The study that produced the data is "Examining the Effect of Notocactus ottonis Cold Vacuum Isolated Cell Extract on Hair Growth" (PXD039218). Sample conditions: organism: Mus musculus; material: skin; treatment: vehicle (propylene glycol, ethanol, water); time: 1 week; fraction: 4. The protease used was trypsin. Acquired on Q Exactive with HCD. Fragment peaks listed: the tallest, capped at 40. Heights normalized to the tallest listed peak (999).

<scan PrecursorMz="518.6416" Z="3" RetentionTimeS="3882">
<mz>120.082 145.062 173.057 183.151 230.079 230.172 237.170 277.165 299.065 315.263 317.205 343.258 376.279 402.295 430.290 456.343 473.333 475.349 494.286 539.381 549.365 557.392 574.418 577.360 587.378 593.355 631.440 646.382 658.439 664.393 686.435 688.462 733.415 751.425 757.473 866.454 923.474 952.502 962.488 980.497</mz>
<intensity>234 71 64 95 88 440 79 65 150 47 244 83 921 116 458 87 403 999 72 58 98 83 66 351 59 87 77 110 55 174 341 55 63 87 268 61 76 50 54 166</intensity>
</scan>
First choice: [TMT6plex]-SLFSSN[Deamidated]GGVVK[TMT6plex]
Assignment confidence: confident
Modified residues: a TMT 6/10/11-plex tag on the N-terminus, deamidation on N6 and a TMT 6/10/11-plex tag on K11; Theoretical neutral mass: 1552.8867 Da; Precursor error: +10.5 ppm; Share of listed intensity explained: 73%; Backbone bonds with an ion: 10 of 10; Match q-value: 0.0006; Protein: Polypyrimidine tract-binding protein 1 (Ptbp1, P17225); Residues: 496-506; Neutral mass: 1552.903 Da; Residues whose order the peaks leave open: none
Ions assigned: [(120.082, "imm(F)"), (145.062, "int N[Deamidated]G-CO"), (173.057, "int N[Deamidated]G"), (230.079, "int N[Deamidated]GG"), (230.172, "tag ion"), (317.205, "b1"), (376.279, "y1"), (402.295, "a2"), (430.290, "b2"), (475.349, "y2"), (549.365, "a3"), (557.392, "y3-NH3"), (574.418, "y3"), (577.360, "b3"), (631.440, "y4"), (646.382, "b4-H2O"), (664.393, "b4"), (688.462, "y5"), (733.415, "b5-H2O"), (751.425, "b5"), (866.454, "b6"), (923.474, "b7"), (952.502, "a8"), (962.488, "b8-H2O"), (980.497, "b8")]